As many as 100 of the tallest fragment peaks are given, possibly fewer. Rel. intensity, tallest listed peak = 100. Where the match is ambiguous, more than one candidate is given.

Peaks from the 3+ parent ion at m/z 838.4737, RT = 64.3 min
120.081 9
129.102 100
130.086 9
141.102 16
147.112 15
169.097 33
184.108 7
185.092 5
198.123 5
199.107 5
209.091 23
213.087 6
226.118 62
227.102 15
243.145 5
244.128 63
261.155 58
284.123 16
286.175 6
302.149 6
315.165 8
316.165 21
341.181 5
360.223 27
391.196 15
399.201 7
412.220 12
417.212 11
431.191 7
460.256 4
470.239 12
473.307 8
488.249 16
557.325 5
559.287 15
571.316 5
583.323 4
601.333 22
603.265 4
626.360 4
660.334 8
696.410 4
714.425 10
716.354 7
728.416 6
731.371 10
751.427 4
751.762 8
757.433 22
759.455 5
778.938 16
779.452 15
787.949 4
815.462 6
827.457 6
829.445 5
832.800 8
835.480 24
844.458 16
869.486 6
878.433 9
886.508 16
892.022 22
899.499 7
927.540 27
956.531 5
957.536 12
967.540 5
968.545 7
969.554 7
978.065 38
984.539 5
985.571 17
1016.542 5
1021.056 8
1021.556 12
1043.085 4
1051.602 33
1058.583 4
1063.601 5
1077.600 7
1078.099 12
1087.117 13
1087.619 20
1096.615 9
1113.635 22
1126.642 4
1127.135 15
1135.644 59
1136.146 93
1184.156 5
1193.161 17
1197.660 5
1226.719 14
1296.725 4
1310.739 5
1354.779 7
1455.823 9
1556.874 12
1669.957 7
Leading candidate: KDPAFTALLTTQLQVQREIVNK
Confidence: 0.99
Mods: none
Chemical formula: C112H189N31O34
Theoretical neutral mass: 2512.4013 Da
Protein: Cysteine-rich secretory protein 2 (CRISP2, P16562)
Residues: 22-43
Neutral mass: 2512.399 Da
Order taken from the database: Q16-R17
Ions assigned: 120.081 = imm. F, 129.102 = y1-H2O, 130.086 = y1-NH3, 141.102 = PA-CO internal, 147.112 = y1, 169.097 = PA internal, 185.092 = DP-CO internal, 213.087 = DP internal, 226.118 = b2-H2O, 227.102 = b2-NH3, 243.145 = y2-H2O, 244.128 = b2, 261.155 = y2, 284.123 = DPA internal, 286.175 = TAL internal, 316.165 = PAF internal, 341.181 = b3, 360.223 = y3, 391.196 = AFTA internal, 412.220 = b4, 417.212 = PAFT internal, 431.191 = DPAF internal, 473.307 = y4, 488.249 = PAFTA internal, 557.325 = y9^2+, 559.287 = b5, 571.316 = b11-H2O^2+, 601.333 = PAFTAL internal, 660.334 = b6, 728.416 = y12^2+, 731.371 = b7, 757.433 = y20^3+, 778.938 = y13^2+, 832.800 = precursor-NH3^3+, 835.480 = y14^2+, 844.458 = b8, 869.486 = y7-NH3, 886.508 = y7, 892.022 = y15^2+, 927.540 = y16^2+, 956.531 = b17^2+, 957.536 = b9, 968.545 = y8-NH3, 969.554 = y17-NH3^2+, 978.065 = y17^2+, 985.571 = y8, 1021.056 = b18^2+, 1021.556 = b18^2+ isotope, 1043.085 = y18-NH3^2+, 1051.602 = y18^2+, 1058.583 = b10, 1077.600 = b19^2+, 1078.099 = b19^2+ isotope, 1087.117 = y19^2+, 1087.619 = y19^2+ isotope, 1096.615 = y9-NH3, 1113.635 = y9, 1126.642 = y20-H2O^2+, 1127.135 = b20^2+, 1135.644 = y20^2+, 1136.146 = y20^2+ isotope, 1184.156 = b21^2+, 1193.161 = y21^2+, 1226.719 = y10, 1354.779 = y11, 1455.823 = y12, 1556.874 = y13, 1669.957 = y14

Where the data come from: The biological material was derived from Homo sapiens. Precursors were fragmented using HCD.